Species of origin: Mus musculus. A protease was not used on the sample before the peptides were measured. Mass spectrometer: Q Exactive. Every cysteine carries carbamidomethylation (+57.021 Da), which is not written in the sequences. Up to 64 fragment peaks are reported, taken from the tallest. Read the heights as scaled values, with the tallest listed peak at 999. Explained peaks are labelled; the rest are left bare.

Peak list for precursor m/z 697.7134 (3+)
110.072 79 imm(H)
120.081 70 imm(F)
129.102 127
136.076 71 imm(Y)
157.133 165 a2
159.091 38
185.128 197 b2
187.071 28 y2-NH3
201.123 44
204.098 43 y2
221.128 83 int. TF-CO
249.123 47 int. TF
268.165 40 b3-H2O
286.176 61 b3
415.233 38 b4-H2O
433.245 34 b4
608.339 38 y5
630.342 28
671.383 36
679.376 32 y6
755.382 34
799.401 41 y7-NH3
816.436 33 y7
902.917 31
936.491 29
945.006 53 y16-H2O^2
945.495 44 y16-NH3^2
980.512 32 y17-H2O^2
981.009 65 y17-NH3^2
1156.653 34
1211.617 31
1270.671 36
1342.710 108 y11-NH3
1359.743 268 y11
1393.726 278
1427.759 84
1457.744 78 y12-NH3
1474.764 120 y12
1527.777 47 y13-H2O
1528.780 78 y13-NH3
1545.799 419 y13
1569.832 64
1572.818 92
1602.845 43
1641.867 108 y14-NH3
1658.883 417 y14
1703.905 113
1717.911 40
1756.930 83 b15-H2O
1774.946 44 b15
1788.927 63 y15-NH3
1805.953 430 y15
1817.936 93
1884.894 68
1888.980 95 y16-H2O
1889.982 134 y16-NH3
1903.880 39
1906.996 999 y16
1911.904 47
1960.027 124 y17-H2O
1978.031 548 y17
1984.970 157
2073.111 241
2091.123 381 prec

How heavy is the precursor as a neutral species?
Using (m/z − 1.00728) × 3, the mass is 2090.118 Da.

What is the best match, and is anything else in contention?
IATFIADHIRHHAKYLNA
Assignment confidence: 0.99